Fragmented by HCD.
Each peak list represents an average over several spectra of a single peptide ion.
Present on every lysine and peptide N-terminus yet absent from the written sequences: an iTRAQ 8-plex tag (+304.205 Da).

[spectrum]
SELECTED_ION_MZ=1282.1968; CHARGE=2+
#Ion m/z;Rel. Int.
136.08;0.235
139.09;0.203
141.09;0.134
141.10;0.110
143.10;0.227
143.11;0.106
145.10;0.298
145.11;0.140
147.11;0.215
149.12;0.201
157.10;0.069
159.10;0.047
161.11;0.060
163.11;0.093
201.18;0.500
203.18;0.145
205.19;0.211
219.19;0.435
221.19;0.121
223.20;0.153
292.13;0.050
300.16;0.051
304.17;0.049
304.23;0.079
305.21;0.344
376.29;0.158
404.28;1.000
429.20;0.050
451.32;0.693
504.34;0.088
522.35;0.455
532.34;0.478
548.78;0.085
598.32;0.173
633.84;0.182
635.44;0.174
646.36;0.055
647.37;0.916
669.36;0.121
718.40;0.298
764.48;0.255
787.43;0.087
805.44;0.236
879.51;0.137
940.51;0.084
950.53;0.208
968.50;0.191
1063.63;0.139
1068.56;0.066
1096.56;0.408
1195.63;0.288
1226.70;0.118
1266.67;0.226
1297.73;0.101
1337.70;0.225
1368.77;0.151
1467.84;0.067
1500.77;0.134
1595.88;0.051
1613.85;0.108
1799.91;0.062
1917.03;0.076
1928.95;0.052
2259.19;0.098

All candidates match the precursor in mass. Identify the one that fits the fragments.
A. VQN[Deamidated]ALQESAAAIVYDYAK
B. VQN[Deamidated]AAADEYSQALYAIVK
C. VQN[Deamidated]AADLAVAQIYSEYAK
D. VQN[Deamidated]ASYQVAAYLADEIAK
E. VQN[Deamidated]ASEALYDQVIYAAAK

The answer is D. In terms of matched b and y ions, the counts are 7 for A, 6 for B, 7 for C, 25 for D and 8 for E.

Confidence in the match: 0.99
Peaks accounted for: 404.28 (b1), 647.37 (b3), 451.32 (y1), 532.34 (b2), 522.35 (y2), 1096.56 (b7), 305.21 (intact tag), 718.40 (b4), 1195.63 (b8), 764.48 (y4), 805.44 (b5), 136.08 (imm. Y), 1266.67 (b9), 1337.70 (b10), 968.50 (b6), 635.44 (y3), 376.29 (a1), 1368.77 (y10), 1063.63 (y7), 879.51 (y5), 1500.77 (b11), 1226.70 (y8), 1613.85 (b12), 1297.73 (y9), 504.34 (a2), 787.43 (b5-H2O), 940.51 (a6), 1917.03 (y15), 1467.84 (y11), 1068.56 (a7), 1799.91 (b14), 1928.95 (b15), 300.16 (int LAD), 292.13 (int YQ), 429.20 (int LADE)